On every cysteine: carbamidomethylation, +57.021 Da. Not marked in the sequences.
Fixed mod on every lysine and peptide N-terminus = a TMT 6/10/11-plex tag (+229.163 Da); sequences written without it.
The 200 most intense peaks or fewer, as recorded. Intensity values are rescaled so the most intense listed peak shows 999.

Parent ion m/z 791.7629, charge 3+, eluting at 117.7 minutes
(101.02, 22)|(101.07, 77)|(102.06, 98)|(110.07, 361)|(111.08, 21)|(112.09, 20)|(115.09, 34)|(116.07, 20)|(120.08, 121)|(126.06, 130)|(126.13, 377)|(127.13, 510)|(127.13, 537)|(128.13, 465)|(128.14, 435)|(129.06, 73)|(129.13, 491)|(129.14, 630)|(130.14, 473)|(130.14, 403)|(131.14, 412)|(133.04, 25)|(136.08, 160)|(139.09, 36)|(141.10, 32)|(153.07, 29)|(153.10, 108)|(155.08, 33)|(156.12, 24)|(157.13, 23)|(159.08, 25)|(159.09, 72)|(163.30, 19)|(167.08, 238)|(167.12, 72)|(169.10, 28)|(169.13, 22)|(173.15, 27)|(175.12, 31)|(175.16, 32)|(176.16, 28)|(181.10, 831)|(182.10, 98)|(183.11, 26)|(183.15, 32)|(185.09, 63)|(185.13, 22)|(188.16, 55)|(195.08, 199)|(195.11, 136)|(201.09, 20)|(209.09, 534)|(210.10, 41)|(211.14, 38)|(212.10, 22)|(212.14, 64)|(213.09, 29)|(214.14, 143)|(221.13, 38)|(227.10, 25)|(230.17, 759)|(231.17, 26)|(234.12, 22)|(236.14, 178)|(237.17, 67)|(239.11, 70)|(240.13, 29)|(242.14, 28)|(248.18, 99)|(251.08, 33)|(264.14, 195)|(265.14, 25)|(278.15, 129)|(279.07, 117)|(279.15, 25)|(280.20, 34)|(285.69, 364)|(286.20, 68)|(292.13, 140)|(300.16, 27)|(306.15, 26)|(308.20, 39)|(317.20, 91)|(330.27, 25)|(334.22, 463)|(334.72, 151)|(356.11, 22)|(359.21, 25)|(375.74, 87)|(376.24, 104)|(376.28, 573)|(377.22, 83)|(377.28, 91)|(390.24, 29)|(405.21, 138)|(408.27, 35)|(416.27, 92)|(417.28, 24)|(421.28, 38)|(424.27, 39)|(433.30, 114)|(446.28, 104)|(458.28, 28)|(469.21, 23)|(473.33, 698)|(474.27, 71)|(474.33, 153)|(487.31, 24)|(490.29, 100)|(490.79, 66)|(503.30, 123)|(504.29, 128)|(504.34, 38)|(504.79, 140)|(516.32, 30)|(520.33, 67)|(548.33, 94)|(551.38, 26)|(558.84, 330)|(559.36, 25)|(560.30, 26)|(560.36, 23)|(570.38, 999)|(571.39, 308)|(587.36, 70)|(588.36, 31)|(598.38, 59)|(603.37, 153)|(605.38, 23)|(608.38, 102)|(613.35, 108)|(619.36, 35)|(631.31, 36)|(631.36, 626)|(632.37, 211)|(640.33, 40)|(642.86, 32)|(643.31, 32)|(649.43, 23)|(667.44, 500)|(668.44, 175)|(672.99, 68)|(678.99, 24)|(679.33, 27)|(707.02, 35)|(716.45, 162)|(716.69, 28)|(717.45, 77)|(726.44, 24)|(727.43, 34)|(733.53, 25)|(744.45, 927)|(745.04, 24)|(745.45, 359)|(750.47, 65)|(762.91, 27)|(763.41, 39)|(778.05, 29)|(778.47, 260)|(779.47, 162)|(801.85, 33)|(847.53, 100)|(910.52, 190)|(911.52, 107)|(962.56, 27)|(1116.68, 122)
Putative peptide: SVSQLPS[Phospho]PPLLPT[Phospho]PPPK 99%
Modified residues: phosphorylation on S7 and phosphorylation on T13 | Chemical formula: C98[13C]8H177N21[15N]2O33P2 | Calculated mass: 2372.2563 Da | Mass error: +4.4 ppm | Backbone bonds with an ion: 9 of 16 | Source protein: Phosphatase and actin regulator 3 (Phactr3, Q8BYK5) | Position in protein: 223-239 | Species: Mus musculus | Observed mass: 2372.267 Da | Order taken from the database: P6-T13
Fragment matches: 101.07 is Imm-Q; 126.13 is reporter ion; 127.13 is reporter ion; 127.13 is reporter ion; 128.13 is reporter ion; 128.14 is reporter ion; 129.13 is reporter ion; 129.14 is reporter ion; 130.14 is reporter ion; 130.14 is reporter ion; 131.14 is reporter ion; 167.12 is internal PP-CO; 183.15 is internal LP-CO; 195.11 is internal PP; 211.14 is internal LP; 230.17 is intact tag; 231.17 is intact tag isotope; 237.17 is y2^2+; 251.08 is internal PT[Phospho]-CO; 279.07 is internal PT[Phospho]; 285.69 is y3^2+; 286.20 is y3^2+ isotope; 308.20 is internal PPL; 317.20 is b1; 334.22 is y4^2+; 334.72 is y4^2+ isotope; 375.74 is y5-H3PO4^2+; 376.28 is y1; 377.28 is y1 isotope; 416.27 is b2; 417.28 is b2 isotope; 421.28 is internal PPLL; 424.27 is y6-H3PO4^2+; 473.33 is y2; 474.33 is y2 isotope; 503.30 is b3; 570.38 is y3; 571.39 is y3 isotope; 603.37 is a4; 613.35 is b4-H2O; 631.36 is b4; 632.37 is b4 isotope; 649.43 is y4-H2O; 667.44 is y4; 668.44 is y4 isotope; 716.45 is a5; 717.45 is a5 isotope; 726.44 is b5-H2O; 744.45 is b5; 745.45 is b5 isotope; 750.47 is y5-H3PO4; 847.53 is y6-H3PO4; 910.52 is b7-H3PO4; 911.52 is b7-H3PO4 isotope

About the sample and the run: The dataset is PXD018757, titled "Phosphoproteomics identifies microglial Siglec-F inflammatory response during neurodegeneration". In terms of species, the sample is from Mus musculus. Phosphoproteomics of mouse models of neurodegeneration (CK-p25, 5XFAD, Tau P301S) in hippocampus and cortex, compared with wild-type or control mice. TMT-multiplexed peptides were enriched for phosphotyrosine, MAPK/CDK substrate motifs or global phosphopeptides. Conditions of this sample: method: TMT labelled, phosphopeptide enrichment, LC-MS/MS. Proteins were digested with trypsin. These are HCD spectra.